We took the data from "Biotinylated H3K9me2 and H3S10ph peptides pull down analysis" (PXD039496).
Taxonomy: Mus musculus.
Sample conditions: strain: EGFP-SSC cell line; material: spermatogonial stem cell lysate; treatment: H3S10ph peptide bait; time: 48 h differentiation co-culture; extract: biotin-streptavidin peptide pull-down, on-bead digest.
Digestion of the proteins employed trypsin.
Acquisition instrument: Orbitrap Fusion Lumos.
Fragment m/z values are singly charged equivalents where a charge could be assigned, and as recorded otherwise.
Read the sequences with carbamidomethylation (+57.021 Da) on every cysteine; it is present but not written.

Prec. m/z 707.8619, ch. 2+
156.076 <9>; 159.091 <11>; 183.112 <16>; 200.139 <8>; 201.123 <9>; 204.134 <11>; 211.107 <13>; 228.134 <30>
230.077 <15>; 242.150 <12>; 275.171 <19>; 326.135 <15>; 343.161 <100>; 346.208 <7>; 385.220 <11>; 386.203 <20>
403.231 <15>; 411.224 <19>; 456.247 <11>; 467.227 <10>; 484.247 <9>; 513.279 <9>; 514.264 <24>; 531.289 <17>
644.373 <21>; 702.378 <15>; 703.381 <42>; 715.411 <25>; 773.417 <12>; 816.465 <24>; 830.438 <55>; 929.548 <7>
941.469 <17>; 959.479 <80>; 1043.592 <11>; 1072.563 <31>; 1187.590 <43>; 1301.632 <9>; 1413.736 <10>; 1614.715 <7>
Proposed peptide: INDILDENEALR
Estimated confidence: high
Modifications: none
Elemental formula: C59H99N17O23
Monoisotopic mass: 1413.7100 Da
Mass error: -0.5 ppm
Bonds covered: 4 of 11
Taxon: Mus musculus
Precursor neutral mass: 1413.709 Da
Order taken from the database: L5-R12
Annotation: a2 = 200.139 | b2-NH3 = 211.107 | b2 = 228.134 | internal ND = 230.077 | b3-NH3 = 326.135 | b3 = 343.161 | b4 = 456.247 | y8-H2O = 941.469 | y8 = 959.479 | y9 = 1072.563 | y10 = 1187.590 | y11 = 1301.632